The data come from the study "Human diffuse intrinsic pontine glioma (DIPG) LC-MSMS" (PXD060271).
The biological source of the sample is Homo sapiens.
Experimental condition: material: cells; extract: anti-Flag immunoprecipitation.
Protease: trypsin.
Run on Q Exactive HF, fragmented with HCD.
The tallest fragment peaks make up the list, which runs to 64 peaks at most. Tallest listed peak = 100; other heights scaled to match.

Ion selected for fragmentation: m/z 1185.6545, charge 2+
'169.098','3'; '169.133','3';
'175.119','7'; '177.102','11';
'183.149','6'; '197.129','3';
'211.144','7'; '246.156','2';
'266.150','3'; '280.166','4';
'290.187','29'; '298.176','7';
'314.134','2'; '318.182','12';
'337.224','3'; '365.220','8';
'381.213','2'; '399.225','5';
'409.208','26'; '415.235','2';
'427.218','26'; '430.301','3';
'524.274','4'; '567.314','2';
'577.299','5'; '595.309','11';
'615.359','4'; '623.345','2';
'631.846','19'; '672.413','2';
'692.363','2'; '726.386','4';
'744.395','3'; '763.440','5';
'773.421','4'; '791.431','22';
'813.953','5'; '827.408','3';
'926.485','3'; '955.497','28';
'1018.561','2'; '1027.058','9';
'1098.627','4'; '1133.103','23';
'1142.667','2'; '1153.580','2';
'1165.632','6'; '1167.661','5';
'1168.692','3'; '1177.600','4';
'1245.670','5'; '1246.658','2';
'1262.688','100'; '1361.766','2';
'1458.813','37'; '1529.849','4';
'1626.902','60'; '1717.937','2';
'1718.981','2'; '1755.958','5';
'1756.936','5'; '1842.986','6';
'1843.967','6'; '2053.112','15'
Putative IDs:
- (cam)-FIPLSEPAPVPPIPNEQQLAR, 70%
- anything else, 30%
Observed mass: 2369.294 Da
Annotated peaks: int. PA (169.098); int. PV-CO (169.133); y1 (175.119); a1 (177.102); int. IP-CO (183.149); int. PV (197.129); int. IP (211.144); y2 (246.156); int. PAP (266.150); int. PLS-H2O (280.166); a2 (290.187); int. PLS (298.176); int. SEP (314.134); b2 (318.182); int. PAPV (365.220); b3 (415.235); int. PLSE (427.218); int. PLSEP (524.274); int. PLSEPA (595.309); y11++ (631.846); b6-H2O (726.386); b6 (744.395); y15++ (813.953); y8 (955.497); y19++ (1027.058); y10 (1165.632); y11-NH3 (1245.670); y11 (1262.688); y12 (1361.766); y13 (1458.813); y14 (1529.849); b15 (1626.902); y17 (1842.986); y19 (2053.112)